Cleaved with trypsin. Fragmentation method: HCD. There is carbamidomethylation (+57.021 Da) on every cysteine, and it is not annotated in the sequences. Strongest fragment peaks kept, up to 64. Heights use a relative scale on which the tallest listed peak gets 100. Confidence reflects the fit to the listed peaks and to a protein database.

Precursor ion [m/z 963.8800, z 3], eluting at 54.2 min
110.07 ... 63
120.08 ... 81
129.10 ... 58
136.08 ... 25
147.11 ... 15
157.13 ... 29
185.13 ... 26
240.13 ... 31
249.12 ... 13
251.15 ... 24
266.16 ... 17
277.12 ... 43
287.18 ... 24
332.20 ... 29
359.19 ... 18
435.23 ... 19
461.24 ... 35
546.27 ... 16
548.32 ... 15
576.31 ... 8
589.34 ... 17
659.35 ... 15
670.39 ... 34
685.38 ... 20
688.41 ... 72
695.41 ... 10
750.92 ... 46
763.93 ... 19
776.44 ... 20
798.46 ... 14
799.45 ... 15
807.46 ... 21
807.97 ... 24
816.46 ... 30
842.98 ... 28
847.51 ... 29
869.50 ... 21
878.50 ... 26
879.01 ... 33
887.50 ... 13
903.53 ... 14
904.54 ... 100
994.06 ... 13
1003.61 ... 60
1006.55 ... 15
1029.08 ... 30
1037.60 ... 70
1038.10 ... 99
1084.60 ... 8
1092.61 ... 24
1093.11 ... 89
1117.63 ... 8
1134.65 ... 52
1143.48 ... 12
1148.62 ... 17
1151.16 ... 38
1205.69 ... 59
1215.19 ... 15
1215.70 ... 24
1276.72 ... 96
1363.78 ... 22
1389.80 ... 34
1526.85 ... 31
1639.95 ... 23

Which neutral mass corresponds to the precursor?
The value is 2888.618 Da, the product of (m/z − 1.00728) and 3.

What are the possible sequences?
ALFEKVQPTHVIHLAAMVGGLFRNIK
P(correct): 99%

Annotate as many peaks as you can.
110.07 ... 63 [imm(H)]
120.08 ... 81 [imm(F)]
129.10 ... 58 [y1-H2O]
136.08 ... 25 [unassigned]
147.11 ... 15 [y1]
157.13 ... 29 [a2]
185.13 ... 26 [b2]
240.13 ... 31 [unassigned]
249.12 ... 13 [int FE-CO]
251.15 ... 24 [int IH]
266.16 ... 17 [unassigned]
277.12 ... 43 [int FE]
287.18 ... 24 [unassigned]
332.20 ... 29 [b3]
359.19 ... 18 [unassigned]
435.23 ... 19 [int PTHV]
461.24 ... 35 [b4]
546.27 ... 16 [unassigned]
548.32 ... 15 [int PTHVI]
576.31 ... 8 [b10++]
589.34 ... 17 [b5]
659.35 ... 15 [unassigned]
670.39 ... 34 [b6-H2O]
685.38 ... 20 [int PTHVIH]
688.41 ... 72 [b6]
695.41 ... 10 [y13++]
750.92 ... 46 [b13++]
763.93 ... 19 [y14++]
776.44 ... 20 [unassigned]
798.46 ... 14 [b7-H2O]
799.45 ... 15 [unassigned]
807.46 ... 21 [b14++]
807.97 ... 24 [b14++ isotope]
816.46 ... 30 [b7]
842.98 ... 28 [b15++]
847.51 ... 29 [y7]
869.50 ... 21 [b16-H2O++]
878.50 ... 26 [b16++]
879.01 ... 33 [b16++ isotope]
887.50 ... 13 [y8-NH3]
903.53 ... 14 [unassigned]
904.54 ... 100 [y8]
994.06 ... 13 [unassigned]
1003.61 ... 60 [y9]
1006.55 ... 15 [unassigned]
1029.08 ... 30 [y19-NH3++]
1037.60 ... 70 [y19++]
1038.10 ... 99 [y19++ isotope]
1084.60 ... 8 [unassigned]
1092.61 ... 24 [y20-H2O++]
1093.11 ... 89 [y20-NH3++]
1117.63 ... 8 [y10-NH3]
1134.65 ... 52 [y10]
1143.48 ... 12 [unassigned]
1148.62 ... 17 [unassigned]
1151.16 ... 38 [y21++]
1205.69 ... 59 [y11]
1215.19 ... 15 [y22++]
1215.70 ... 24 [unassigned]
1276.72 ... 96 [y12]
1363.78 ... 22 [b12]
1389.80 ... 34 [y13]
1526.85 ... 31 [y14]
1639.95 ... 23 [y15]